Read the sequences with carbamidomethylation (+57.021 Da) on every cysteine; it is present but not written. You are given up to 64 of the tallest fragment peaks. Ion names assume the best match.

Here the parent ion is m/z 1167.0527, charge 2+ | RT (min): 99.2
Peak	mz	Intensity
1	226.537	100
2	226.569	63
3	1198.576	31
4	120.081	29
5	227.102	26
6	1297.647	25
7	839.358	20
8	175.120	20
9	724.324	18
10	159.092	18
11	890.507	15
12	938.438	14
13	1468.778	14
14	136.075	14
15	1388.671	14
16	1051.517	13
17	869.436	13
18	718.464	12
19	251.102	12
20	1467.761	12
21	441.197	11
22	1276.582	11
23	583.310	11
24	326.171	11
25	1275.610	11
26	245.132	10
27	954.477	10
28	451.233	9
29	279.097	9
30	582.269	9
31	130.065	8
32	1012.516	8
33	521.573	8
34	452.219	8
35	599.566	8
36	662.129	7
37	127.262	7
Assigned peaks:
- Imm-F, 120.081
- Imm-Y, 136.075
- y1, 175.120
- a2, 251.102
- b2, 279.097
- internal PEV, 326.171
- internal PEVD, 441.197
- y3, 451.233
- y6, 724.324
- y7, 839.358
- y8, 938.438
- y17²⁺, 954.477
- y9, 1051.517
- y10, 1198.576
- y11, 1297.647
- y13, 1467.761
Possible sequences:
1) DYFPEVDGIVFLVDSADFER - 0.99
PTMs: none
Formula: C108H153N23O35
Monoisotopic mass: 2332.0899 Da
Precursor mass error: +0.4 ppm
Explained intensity: 40%
Bonds covered: 11 of 19
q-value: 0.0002
Source protein: Small COPII coat GTPase SAR1 (FOMPIDRAFT_159569, S8DIF5)

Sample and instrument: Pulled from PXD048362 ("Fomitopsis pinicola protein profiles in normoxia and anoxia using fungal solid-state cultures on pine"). Source organism: Fomitopsis pinicola. The proteins were cleaved with trypsin. Source instrument: Orbitrap Exploris 480.